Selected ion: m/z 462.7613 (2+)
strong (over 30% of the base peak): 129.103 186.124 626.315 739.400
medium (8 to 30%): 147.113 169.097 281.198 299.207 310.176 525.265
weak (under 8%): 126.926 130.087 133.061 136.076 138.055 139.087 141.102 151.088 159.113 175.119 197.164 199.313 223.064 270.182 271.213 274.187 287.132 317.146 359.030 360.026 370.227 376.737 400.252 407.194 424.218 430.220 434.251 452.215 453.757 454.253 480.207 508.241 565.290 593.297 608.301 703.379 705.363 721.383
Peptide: GKITTNYK [99%]
PTMs: none
Matched intensity: 88%
Cleavages seen: 7 of 7
Peak labels:
m/z 147.113: y1
m/z 310.176: y2
m/z 424.218: y3
m/z 525.265: y4
m/z 626.315: y5
m/z 739.400: y6
m/z 434.251: y7++
m/z 186.124: b2
m/z 299.207: b3
m/z 400.252: b4
m/z 129.103: y1-H2O
m/z 130.087: y1-NH3
m/z 407.194: y3-NH3
m/z 508.241: y4-NH3
m/z 608.301: y5-H2O
m/z 721.383: y6-H2O
m/z 169.097: b2-NH3
m/z 281.198: b3-H2O
m/z 271.213: a3
m/z 453.757: parent-H2O++
m/z 454.253: parent-NH3++
m/z 317.146: int(TTN)
m/z 480.207: int(TTNY)
m/z 136.076: Imm-Y

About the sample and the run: Proteins were proteolysed with trypsin. The method of fragmentation was HCD.